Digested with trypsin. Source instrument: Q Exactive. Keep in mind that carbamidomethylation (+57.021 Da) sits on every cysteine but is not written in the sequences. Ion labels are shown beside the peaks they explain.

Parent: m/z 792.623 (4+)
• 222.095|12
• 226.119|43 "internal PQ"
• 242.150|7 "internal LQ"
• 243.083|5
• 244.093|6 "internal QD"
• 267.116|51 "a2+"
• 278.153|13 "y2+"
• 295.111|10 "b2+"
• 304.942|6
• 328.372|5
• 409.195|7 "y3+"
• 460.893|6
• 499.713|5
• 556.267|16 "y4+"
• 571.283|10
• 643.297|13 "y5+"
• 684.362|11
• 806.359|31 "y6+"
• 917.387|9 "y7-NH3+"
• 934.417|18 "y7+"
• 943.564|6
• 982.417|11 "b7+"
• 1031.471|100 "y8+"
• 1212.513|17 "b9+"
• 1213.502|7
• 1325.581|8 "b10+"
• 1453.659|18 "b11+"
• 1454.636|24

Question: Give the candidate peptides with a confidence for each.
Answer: MYCERLETELQKAQDQLPQYSFMMK (confidence 0.99)

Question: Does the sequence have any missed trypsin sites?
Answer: 2 (after R5 and K12).

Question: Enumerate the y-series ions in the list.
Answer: y2, y3, y4, y5, y6, y7 and y8.

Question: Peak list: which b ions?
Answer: b2, b7, b9, b10 and b11.